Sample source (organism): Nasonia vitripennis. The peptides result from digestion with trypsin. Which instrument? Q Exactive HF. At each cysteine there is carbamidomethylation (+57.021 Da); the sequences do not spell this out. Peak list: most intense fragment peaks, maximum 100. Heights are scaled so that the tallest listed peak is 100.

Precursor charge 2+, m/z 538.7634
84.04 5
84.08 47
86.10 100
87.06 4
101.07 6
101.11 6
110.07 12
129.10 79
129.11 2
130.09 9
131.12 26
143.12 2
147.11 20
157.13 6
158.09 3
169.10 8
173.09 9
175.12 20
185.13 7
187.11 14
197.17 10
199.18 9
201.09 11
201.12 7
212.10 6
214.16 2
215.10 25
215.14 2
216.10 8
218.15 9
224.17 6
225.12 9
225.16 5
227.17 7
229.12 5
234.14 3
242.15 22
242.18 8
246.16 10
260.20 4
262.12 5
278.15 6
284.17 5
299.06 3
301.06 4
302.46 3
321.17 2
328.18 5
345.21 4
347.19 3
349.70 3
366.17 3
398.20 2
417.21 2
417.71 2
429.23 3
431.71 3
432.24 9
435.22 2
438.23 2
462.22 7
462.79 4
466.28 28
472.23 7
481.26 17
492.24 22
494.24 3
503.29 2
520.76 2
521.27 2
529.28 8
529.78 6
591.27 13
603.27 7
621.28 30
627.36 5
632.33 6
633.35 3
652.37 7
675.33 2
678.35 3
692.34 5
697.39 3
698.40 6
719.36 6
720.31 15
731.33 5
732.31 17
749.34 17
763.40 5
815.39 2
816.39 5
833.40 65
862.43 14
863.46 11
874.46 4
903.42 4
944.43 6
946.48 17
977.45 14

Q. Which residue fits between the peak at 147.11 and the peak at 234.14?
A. Gap: 87.03 | Match: serine (S) | Residue mass: 87.03

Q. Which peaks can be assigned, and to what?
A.
84.04	immonium E-H2O
84.08	immonium K-NH3
86.10	immonium L/I
101.07	immonium Q
101.11	immonium K
129.10	y1-H2O
130.09	y1-NH3
147.11	y1
187.11	a2
215.10	b2
234.14	y2
321.17	y3
328.18	b3
366.17	y8-H2O^2+
417.21	y5-H2O
431.71	y9^2+
435.22	y5
438.23	b4-H2O
492.24	y6
603.27	y7-H2O
621.28	y7
731.33	y8-H2O
732.31	y8-NH3
749.34	y8
862.43	y9
977.45	y10

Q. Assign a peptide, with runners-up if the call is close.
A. VDLQEGGGSSK
Est. probability: 0.99
Not ruled out: -
Probable co-eluting peptide: LQGTNVDEAK, 2+, precursor 537.77. Ions: y2 218.15, b2 242.15, y3 347.19, y4 462.22, y6 675.33, y8 833.40